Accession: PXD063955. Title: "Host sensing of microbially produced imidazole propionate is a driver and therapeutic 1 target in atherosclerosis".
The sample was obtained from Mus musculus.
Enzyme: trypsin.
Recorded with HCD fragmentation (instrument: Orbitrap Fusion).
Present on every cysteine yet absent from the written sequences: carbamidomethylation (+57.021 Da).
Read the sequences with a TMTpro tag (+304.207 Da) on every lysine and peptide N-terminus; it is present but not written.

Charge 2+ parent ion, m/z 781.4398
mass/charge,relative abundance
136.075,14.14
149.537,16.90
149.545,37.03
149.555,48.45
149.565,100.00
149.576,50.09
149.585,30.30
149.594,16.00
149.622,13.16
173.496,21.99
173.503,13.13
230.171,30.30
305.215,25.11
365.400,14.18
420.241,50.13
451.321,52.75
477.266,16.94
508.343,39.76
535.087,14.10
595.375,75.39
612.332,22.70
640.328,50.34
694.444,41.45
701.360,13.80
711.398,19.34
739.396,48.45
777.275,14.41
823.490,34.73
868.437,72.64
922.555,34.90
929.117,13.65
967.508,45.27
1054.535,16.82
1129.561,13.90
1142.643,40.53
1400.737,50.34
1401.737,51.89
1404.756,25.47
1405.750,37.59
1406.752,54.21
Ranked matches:
1. DGYVEVSGK, probability 99%
PTMs: only the fixed ones; Matched intensity: 51%; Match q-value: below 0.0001; From protein: Heat shock protein beta-8 (Hspb8, Q9JK92); Organism: Mus musculus; Neutral mass: 1560.865 Da; Order not shown by the fragments: none
Peak identities: imm. Y 136.075, cleaved tag 305.215, b1 420.241, y1 451.321, b2 477.266, y2 508.343, y3 595.375, a3 612.332, b3 640.328, y4 694.444, a4 711.398, b4 739.396, y5 823.490, b5 868.437, y6 922.555, b6 967.508, b7 1054.535, y8 1142.643